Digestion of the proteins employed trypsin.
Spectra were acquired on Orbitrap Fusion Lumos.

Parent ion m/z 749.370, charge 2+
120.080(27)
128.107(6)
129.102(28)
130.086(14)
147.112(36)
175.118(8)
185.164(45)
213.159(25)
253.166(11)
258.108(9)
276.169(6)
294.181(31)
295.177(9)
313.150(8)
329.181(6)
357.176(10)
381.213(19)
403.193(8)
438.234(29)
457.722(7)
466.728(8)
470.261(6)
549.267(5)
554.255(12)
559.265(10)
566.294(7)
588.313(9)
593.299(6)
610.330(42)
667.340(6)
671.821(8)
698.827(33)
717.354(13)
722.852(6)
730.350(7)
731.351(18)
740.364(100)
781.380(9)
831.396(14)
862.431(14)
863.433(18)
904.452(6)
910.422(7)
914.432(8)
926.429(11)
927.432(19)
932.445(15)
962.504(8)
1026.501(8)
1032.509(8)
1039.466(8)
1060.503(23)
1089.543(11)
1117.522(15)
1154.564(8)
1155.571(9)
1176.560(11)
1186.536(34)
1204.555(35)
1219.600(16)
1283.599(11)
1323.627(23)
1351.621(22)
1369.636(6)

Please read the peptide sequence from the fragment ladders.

The precursor at m/z 749.370, charge 2+, has a neutral mass of 1496.725 Da.

y ions, from the C-terminus, starting at water plus a proton (19.018):
y1 147.112: +128.094 = K
y2 294.181: +147.069 = F
y3 381.213: +87.032 = S
y4 438.234: +57.021 = G
y5 566.294: +128.060 = Q
y6 667.340: +101.046 = T
y7 781.380: +114.040 = N
y8 910.422: +129.042 = E
y9 1039.466: +129.044 = E
y10 1186.536: +147.070 = F
Spacing between the final y ion and MH+: 311.20 = a gap (residues unknown)

Take a proton (1.007) as the start and read the b series from the N-terminus:
b ion 588.313: +587.306 = a gap (residues unknown)
b ion 717.354: +129.041 = E
b ion 831.396: +114.042 = N
b ion 932.445: +101.049 = T
b ion 1060.503: +128.058 = Q
b ion 1117.522: +57.019 = G
b ion 1204.555: +87.033 = S
b ion 1351.621: +147.066 = F
From the final b ion to the full peptide (MH+, water subtracted): 128.10 = K

So far the sequence reads [311.20 Da]FEENTQGSFK, with masses in place of the unread parts.

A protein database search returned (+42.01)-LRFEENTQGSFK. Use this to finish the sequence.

- (+42.01)-LR: calculated 311.196, observed 311.20
Peptide mass: 1496.726 Da (calculated).

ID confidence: 0.85
Ions assigned: 147.112 = y(1) | 294.181 = y(2) | 381.213 = y(3) | 438.234 = y(4) | 566.294 = y(5) | 667.340 = y(6) | 781.380 = y(7) | 910.422 = y(8) | 1039.466 = y(9) | 1186.536 = y(10) | 671.821 = y(11)++ | 588.313 = b(4) | 717.354 = b(5) | 831.396 = b(6) | 932.445 = b(7) | 466.728 = b(7)++ | 1060.503 = b(8) | 1117.522 = b(9) | 559.265 = b(9)++ | 1204.555 = b(10) | 1351.621 = b(11) | 129.102 = y(1)-H2O | 130.086 = y(1)-NH3 | 276.169 = y(2)-H2O | 549.267 = y(5)-NH3 | 295.177 = b(2)-NH3 | 914.432 = b(7)-H2O | 457.722 = b(7)-H2O++ | 128.107 = a(1) | 904.452 = a(7) | 1032.509 = a(8) | 1176.560 = a(10) | 1323.627 = a(11) | 740.364 = precursor-H2O++ | 120.080 = imm. F